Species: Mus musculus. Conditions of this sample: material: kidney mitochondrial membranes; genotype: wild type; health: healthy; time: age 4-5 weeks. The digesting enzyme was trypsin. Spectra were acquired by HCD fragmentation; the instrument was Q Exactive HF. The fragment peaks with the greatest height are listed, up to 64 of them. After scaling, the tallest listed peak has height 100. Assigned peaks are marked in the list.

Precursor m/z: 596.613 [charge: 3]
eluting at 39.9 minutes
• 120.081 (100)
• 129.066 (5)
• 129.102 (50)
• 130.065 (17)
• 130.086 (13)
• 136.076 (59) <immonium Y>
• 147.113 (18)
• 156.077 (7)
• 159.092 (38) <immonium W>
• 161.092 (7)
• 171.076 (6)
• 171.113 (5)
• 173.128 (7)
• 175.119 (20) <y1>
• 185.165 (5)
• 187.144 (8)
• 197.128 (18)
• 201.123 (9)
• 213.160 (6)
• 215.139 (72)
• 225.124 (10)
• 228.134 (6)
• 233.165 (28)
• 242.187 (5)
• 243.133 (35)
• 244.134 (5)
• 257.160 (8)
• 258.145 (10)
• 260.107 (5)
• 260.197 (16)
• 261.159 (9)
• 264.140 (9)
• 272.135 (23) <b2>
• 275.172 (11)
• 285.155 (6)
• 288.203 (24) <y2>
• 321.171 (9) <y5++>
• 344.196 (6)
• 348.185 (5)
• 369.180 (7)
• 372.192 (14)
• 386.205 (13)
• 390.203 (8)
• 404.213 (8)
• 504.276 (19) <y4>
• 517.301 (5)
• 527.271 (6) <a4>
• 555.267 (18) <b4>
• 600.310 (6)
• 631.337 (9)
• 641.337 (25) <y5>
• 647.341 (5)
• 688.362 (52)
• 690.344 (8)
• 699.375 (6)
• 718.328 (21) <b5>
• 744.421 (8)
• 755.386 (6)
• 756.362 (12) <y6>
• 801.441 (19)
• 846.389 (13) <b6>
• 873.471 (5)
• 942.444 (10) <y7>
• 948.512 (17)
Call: RDPWYQWDHSELR
Est. probability: 0.99
Modified residues: none; Molecular formula: C81H110N24O23; Theoretical neutral mass: 1786.8176 Da; Explained intensity: 29%; Bonds covered: 9 of 12; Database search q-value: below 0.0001